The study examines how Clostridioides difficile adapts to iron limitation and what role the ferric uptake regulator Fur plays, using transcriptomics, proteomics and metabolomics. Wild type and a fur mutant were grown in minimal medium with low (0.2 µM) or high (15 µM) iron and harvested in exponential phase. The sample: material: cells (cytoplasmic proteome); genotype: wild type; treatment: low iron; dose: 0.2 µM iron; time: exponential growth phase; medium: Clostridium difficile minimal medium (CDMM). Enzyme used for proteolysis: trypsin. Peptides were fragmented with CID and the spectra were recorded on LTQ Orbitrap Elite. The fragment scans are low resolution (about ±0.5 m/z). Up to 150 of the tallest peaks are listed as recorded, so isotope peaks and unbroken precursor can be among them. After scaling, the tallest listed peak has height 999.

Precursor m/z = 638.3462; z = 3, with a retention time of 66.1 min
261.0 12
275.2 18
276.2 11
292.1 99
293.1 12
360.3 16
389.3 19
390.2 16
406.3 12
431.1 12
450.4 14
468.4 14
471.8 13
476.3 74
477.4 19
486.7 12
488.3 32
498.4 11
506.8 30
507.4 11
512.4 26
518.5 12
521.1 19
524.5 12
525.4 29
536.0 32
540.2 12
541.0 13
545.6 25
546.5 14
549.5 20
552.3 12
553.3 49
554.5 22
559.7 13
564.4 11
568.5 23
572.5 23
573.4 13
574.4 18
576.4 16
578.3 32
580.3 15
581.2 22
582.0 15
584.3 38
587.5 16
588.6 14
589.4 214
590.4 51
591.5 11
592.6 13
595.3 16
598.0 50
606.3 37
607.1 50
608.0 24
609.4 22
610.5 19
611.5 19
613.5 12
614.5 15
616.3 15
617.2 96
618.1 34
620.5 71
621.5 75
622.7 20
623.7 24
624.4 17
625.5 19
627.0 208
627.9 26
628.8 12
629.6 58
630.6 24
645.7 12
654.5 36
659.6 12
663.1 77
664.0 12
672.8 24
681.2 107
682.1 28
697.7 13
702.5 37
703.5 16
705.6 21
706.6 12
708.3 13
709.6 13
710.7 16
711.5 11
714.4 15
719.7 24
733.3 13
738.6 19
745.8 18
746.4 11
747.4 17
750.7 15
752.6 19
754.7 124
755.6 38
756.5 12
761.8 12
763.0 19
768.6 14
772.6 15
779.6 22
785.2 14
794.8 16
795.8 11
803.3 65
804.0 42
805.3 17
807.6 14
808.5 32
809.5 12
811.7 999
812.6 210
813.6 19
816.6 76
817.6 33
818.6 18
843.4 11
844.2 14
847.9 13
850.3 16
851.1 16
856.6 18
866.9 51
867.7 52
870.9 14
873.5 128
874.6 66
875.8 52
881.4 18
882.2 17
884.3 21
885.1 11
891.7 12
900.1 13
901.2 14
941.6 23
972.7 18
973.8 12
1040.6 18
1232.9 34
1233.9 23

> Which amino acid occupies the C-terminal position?
That is lysine (K).

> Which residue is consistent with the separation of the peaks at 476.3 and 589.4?
Here the gap is 113.1, a match for leucine or isoleucine (L/I) with its residue mass of 113.1.

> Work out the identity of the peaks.
292.1 b2, 476.3 y4, 477.4 y4 13C, 553.3 b4, 554.5 b4 13C, 568.5 y10(2+), 589.4 y5, 590.4 y5 13C, 606.3 b10(2+), 617.2 y11(2+), 663.1 b11(2+), 681.2 y12(2+), 702.5 y6, 703.5 y6 13C, 754.7 y13(2+), 811.7 y14(2+), 816.6 y7, 817.6 y7 13C, 873.5 y8, 874.6 y8 13C, 941.6 b7, 1232.9 y11, 1233.9 y11 13C

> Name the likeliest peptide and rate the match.
1. YQNFKPYVGNLISLEK (0.99)